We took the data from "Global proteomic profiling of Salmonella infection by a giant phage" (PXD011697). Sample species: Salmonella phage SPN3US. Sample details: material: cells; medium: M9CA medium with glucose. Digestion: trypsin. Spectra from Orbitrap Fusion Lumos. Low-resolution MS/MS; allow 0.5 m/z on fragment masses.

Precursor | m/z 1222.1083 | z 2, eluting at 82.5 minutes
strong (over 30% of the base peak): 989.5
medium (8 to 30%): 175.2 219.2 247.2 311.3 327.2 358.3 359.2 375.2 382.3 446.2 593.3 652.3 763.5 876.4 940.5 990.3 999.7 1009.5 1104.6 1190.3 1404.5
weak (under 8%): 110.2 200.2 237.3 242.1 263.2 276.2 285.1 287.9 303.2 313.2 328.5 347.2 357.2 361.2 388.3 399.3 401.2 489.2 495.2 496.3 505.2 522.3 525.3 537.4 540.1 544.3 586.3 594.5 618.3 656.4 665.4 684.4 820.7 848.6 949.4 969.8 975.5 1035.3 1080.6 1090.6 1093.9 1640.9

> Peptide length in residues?
Residue count: 22.

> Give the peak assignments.
989.5 is y9; 999.7 is y18^2; 375.2 is y3 or b3; 446.2 is b4; 175.2 is y1; 1104.6 is y10; 1404.5 is y13; 593.3 is y5; 940.5 is b8; 219.2 is a2; 358.3 is y3-NH3 or b3-NH3; 876.4 is b16^2; 763.5 is y7; 247.2 is b2; 525.3 is b5-H2O; 656.4 is b6; 276.2 is y2; 1640.9 is y15; 522.3 is y4; 110.2 is Imm-H; 347.2 is a3; 505.2 is y4-NH3

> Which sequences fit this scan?
M(ox)VQAPIFHVNADDPEAVAFVTR
Confidence: 0.99

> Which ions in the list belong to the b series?
b2, b4, b6, b8 and b16.

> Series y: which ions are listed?
y1, y2, y4, y5, y7, y9, y10, y13, y15 and y18.

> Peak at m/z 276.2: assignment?
The peak at m/z 276.2 comes from y2, that is, the last 2 residues (TR), charge 1+.

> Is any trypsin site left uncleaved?
None present.